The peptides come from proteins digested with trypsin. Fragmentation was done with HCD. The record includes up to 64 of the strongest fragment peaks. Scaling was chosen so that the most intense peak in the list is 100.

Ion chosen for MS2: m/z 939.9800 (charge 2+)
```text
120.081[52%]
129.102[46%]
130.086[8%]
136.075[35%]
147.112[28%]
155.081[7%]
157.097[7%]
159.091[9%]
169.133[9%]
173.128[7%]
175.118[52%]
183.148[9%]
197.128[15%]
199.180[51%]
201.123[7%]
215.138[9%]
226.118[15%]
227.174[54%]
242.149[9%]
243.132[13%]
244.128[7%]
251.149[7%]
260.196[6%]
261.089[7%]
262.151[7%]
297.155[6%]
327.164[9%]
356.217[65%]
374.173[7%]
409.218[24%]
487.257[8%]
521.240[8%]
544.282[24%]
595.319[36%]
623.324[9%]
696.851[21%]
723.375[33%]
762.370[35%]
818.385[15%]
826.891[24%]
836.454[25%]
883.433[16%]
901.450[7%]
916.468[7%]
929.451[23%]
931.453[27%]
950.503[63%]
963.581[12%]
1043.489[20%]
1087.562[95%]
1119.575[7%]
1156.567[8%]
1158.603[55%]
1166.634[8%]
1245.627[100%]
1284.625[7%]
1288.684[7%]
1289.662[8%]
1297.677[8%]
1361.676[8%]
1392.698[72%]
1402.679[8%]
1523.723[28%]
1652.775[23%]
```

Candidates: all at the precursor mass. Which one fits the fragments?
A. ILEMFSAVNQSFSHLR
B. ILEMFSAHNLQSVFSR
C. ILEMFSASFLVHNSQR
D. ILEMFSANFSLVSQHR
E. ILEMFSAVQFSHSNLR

B, namely ILEMFSAHNLQSVFSR. Looking at matched b and y ions, we get 16 for A, 26 for B, 16 for C, 16 for D and 16 for E.

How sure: near certain, 99%
Peak annotations: [(175.118, "y1"), (262.151, "y2"), (409.218, "y3"), (595.319, "y5"), (723.375, "y6"), (836.454, "y7"), (950.503, "y8"), (1087.562, "y9"), (544.282, "y9^2"), (1158.603, "y10"), (1245.627, "y11"), (623.324, "y11^2"), (1392.698, "y12"), (696.851, "y12^2"), (1523.723, "y13"), (762.370, "y13^2"), (1652.775, "y14"), (826.891, "y14^2"), (883.433, "y15^2"), (227.174, "b2"), (356.217, "b3"), (487.257, "b4"), (929.451, "b8"), (1043.489, "b9"), (1156.567, "b10"), (1284.625, "b11"), (818.385, "y14-17^2"), (199.180, "a2"), (901.450, "a8"), (931.453, "prec-17^2"), (215.138, "int. LE-28"), (242.149, "int. LQ"), (243.132, "int. LE"), (261.089, "int. EM"), (374.173, "int. LEM"), (521.240, "int. LEMF"), (120.081, "imm(F)")]